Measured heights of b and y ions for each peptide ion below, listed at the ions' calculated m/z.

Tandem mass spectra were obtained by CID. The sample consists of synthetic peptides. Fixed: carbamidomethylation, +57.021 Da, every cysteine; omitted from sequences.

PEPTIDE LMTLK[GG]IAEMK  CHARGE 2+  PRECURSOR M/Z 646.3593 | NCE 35
245.132=15 (b2)
278.153=34 (y2)
346.180=11 (b3)
351.204=4 (b5²⁺)
407.196=34 (y3)
407.746=3 (b6²⁺)
417.231=9 (y6²⁺)
443.265=2 (b7²⁺)
459.264=9 (b4)
473.773=4 (y7²⁺)
478.233=39 (y4)
507.786=7 (b8²⁺)
524.297=100 (y8²⁺)
573.307=4 (b9²⁺)
589.817=68 (y9²⁺)
591.317=45 (y5)
701.401=31 (b5)
814.486=32 (b6)
833.455=53 (y6)
885.523=46 (b7)
946.539=18 (y7)
1014.565=30 (b8)
1047.587=67 (y8)
1145.606=24 (b9)
1178.627=3 (y9)

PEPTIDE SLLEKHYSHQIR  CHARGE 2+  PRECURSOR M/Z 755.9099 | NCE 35
288.203=2 (y2)
314.207=5 (b3)
416.262=5 (y3)
443.250=8 (b4)
470.741=12 (y7²⁺)
534.789=16 (y8²⁺)
553.320=12 (y4)
571.345=3 (b5)
599.310=8 (y9²⁺)
612.312=1 (b10²⁺)
640.353=31 (y5)
655.852=23 (y10²⁺)
668.854=3 (b11²⁺)
708.404=3 (b6)
712.394=2 (y11²⁺)
803.416=47 (y6)
871.467=13 (b7)
940.475=100 (y7)
958.499=6 (b8)
1068.570=15 (y8)
1095.558=5 (b9)
1197.612=5 (y9)
1223.617=3 (b10)
1310.696=1 (y10)
1336.701=6 (b11)

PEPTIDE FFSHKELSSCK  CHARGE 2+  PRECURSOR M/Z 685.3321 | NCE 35
295.144=9 (b2)
307.143=10 (y2)
382.176=6 (b3)
394.175=10 (y3)
426.218=3 (y7²⁺)
481.208=25 (y4)
488.748=3 (b8²⁺)
494.748=20 (y8²⁺)
519.235=14 (b4)
532.264=2 (b9²⁺)
538.264=100 (y9²⁺)
594.292=35 (y5)
611.798=42 (y10²⁺)
647.330=35 (b5)
723.334=51 (y6)
776.373=11 (b6)
851.429=43 (y7)
889.457=23 (b7)
976.489=12 (b8)
988.488=22 (y8)
1063.521=6 (b9)
1075.520=26 (y9)
1222.589=2 (y10)
1223.551=12 (b10)

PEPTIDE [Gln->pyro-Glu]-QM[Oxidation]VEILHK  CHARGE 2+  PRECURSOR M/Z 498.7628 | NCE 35
147.113=8 (y1)
259.075=63 (b2)
284.172=34 (y2)
320.195=3 (y5²⁺)
358.143=61 (b3)
369.729=25 (y6²⁺)
397.256=100 (y3)
425.710=1 (b7²⁺)
443.247=3 (y7²⁺)
487.186=75 (b4)
510.340=79 (y4)
600.270=38 (b5)
639.382=73 (y5)
713.354=9 (b6)
738.451=41 (y6)
850.413=48 (b7)

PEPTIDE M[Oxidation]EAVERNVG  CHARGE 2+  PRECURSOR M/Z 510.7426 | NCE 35
277.085=8 (b2)
348.122=12 (b3)
423.692=20 (b7²⁺)
437.225=11 (y8²⁺)
445.252=6 (y4)
447.191=10 (b4)
473.227=100 (b8²⁺)
574.294=18 (y5)
576.233=3 (b5)
673.363=23 (y6)
732.334=2 (b6)
744.400=18 (y7)
846.377=7 (b7)
873.442=10 (y8)

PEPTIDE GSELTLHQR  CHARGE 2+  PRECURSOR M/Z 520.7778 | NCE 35
175.119=12 (y1)
274.103=17 (b3)
277.164=4 (y4²⁺)
303.178=42 (y2)
327.688=6 (y5²⁺)
369.693=10 (b7²⁺)
384.230=33 (y6²⁺)
387.187=6 (b4)
433.722=8 (b8²⁺)
440.236=96 (y3)
448.751=31 (y7²⁺)
488.235=29 (b5)
492.267=21 (y8²⁺)
553.320=60 (y4)
601.319=8 (b6)
654.368=100 (y5)
738.378=31 (b7)
767.452=25 (y6)
866.437=12 (b8)
896.495=6 (y7)

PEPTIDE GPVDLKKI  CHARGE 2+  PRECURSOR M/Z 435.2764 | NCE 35
132.102=8 (y1)
155.081=43 (b2)
254.150=23 (b3)
260.197=41 (y2)
305.682=3 (b6²⁺)
358.239=15 (y6²⁺)
369.177=66 (b4)
388.292=20 (y3)
406.766=35 (y7²⁺)
482.261=37 (b5)
501.376=42 (y4)
610.356=19 (b6)
616.403=100 (y5)
715.471=48 (y6)
738.451=36 (b7)

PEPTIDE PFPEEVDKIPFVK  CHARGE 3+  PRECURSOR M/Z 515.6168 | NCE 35
245.128=11 (b2)
246.181=2 (y2)
366.244=2 (y6²⁺)
423.758=2 (y7²⁺)
471.224=2 (b4)
471.732=1 (b8²⁺)
473.292=4 (y8²⁺)
490.302=8 (y4)
528.274=1 (b9²⁺)
537.813=3 (y9²⁺)
600.266=2 (b5)
602.335=2 (y10²⁺)
603.386=2 (y5)
650.861=100 (y11²⁺)
699.335=2 (b6)
699.869=1 (b12²⁺)
724.395=7 (y12²⁺)
731.481=2 (y6)
814.362=1 (b7)
846.508=1 (y7)

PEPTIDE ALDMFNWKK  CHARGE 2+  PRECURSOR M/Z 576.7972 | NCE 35
185.128=9 (b2)
275.208=3 (y2)
288.169=3 (y4²⁺)
300.155=29 (b3)
361.703=1 (y5²⁺)
427.223=18 (y6²⁺)
431.196=5 (b4)
461.287=9 (y3)
484.737=100 (y7²⁺)
503.744=4 (b8²⁺)
541.279=35 (y8²⁺)
692.307=6 (b6)
722.398=43 (y5)
853.439=41 (y6)
878.387=9 (b7)
968.466=76 (y7)
1006.482=6 (b8)

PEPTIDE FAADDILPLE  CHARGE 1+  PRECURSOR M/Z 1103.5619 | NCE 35
358.197=6 (y3)
405.177=5 (b4)
471.281=13 (y4)
520.204=6 (b5)
633.288=13 (b6)
699.392=2 (y6)
746.372=100 (b7)
814.419=2 (y7)
843.425=7 (b8)
885.456=2 (y8)
956.509=38 (b9)

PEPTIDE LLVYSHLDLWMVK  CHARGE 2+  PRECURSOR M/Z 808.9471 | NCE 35
227.175=2 (b2)
246.181=3 (y2)
326.244=9 (b3)
357.203=3 (b6²⁺)
377.222=11 (y3)
396.210=1 (y6²⁺)
413.745=2 (b7²⁺)
452.752=3 (y7²⁺)
471.258=1 (b8²⁺)
489.307=3 (b4)
521.281=15 (y8²⁺)
563.301=15 (y4)
564.797=13 (y9²⁺)
576.339=5 (b5)
620.840=7 (b10²⁺)
646.329=37 (y10²⁺)
676.385=36 (y5)
686.360=16 (b11²⁺)
695.863=65 (y11²⁺)
713.398=18 (b6)
735.894=14 (b12²⁺)
752.405=36 (y12²⁺)
791.412=100 (y6)
826.482=12 (b7)
904.496=31 (y7)
941.509=30 (b8)
1041.555=39 (y8)
1054.593=16 (b9)
1128.587=45 (y9)
1240.672=21 (b10)
1291.650=34 (y10)
1371.713=16 (b11)
1390.719=10 (y11)
1470.781=17 (b12)

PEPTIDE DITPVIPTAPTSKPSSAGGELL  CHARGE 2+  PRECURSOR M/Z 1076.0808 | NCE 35
526.287=8 (b5)
622.330=3 (y13²⁺)
639.371=28 (b6)
756.899=13 (y16²⁺)
813.441=10 (y17²⁺)
830.425=7 (y9)
837.472=2 (b8)
908.509=14 (b9)
911.501=66 (y19²⁺)
953.991=10 (b20²⁺)
958.520=2 (y10)
962.025=18 (y20²⁺)
1010.534=16 (b21²⁺)
1045.552=2 (y11)
1243.653=34 (y13)
1314.690=5 (y14)
1321.736=2 (b13)
1415.738=1 (y15)
1512.790=100 (y16)
1625.875=5 (y17)
1663.890=2 (b17)

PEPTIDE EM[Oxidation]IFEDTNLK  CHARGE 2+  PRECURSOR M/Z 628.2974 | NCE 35
260.197=9 (y2)
277.085=16 (b2)
374.240=7 (y3)
390.169=15 (b3)
433.716=1 (y7²⁺)
475.287=20 (y4)
490.258=12 (y8²⁺)
537.238=2 (b4)
563.776=3 (y9²⁺)
590.314=75 (y5)
666.280=2 (b5)
719.357=87 (y6)
781.307=2 (b6)
866.425=100 (y7)
882.355=1 (b7)
979.509=39 (y8)
1109.482=2 (b9)